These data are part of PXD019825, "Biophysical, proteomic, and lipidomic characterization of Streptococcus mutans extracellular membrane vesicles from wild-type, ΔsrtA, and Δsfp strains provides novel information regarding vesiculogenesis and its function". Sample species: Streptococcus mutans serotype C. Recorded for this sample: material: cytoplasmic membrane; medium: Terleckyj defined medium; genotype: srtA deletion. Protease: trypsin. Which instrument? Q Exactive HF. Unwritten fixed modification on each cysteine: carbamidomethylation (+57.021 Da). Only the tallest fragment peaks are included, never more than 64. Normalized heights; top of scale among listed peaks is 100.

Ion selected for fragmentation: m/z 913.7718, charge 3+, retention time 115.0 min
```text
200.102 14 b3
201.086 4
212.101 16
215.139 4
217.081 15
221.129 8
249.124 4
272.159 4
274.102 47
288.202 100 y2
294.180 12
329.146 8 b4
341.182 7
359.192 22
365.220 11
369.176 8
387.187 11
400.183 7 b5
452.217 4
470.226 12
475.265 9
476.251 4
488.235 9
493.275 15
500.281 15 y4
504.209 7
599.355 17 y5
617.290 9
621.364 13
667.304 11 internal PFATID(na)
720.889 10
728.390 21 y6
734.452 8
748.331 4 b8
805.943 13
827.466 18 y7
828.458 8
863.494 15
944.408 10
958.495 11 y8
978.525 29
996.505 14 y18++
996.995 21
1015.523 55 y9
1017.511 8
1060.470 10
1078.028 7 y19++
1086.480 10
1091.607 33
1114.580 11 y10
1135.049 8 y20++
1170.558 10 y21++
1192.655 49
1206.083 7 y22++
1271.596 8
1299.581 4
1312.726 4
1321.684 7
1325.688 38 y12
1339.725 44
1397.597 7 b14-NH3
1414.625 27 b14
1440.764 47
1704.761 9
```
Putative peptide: AGAEAANYPFATIDPNVGMVEVPDIR, carrying a sodium ion in place of a proton (+21.982 Da) at an undetermined site
Match confidence: 0.90
Source protein: Ribosome-binding ATPase YchF (ychF, Q8DWN6)